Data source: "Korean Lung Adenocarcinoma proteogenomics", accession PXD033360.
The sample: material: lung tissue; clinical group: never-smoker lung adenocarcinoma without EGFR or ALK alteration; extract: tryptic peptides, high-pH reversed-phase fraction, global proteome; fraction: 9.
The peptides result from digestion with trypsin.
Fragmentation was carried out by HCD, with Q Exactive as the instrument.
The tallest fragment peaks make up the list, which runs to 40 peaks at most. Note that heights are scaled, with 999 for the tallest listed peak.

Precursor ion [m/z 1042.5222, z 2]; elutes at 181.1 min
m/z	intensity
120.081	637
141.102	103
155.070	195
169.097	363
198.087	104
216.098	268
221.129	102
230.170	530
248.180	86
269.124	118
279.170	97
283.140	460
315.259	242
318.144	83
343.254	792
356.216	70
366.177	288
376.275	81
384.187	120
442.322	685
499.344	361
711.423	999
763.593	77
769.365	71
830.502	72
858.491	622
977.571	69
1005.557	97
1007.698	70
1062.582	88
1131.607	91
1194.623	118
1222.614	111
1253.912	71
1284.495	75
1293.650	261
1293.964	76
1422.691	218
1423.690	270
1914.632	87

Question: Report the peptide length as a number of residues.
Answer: 17 residues long.

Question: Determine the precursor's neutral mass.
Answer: First m/z − 1.00728, then × 2: 2083.030 Da.

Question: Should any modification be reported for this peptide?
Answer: Yes, namely a TMT 6/10/11-plex tag on the N-terminus and carbamidomethylation on C9.

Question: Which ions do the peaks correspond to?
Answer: {"279.170": "y2", "343.254": "b1", "442.322": "b2", "499.344": "b3", "711.423": "b5", "858.491": "b6", "1005.557": "b7", "1062.582": "b8", "1222.614": "b9", "1293.650": "b10", "1422.691": "b11", "315.259": "a1", "830.502": "a6", "977.571": "a7", "1194.623": "a9", "141.102": "PA-CO internal", "169.097": "PA internal", "198.087": "NT-H2O internal", "216.098": "NT internal", "283.140": "PAN internal", "384.187": "PANT internal", "120.081": "F immonium", "230.170": "whole tag", "1423.690": "b11 isotope"}

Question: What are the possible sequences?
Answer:
1) (+229.16)-LVGPDFFGC(+57.02)AEPANTFL [firm]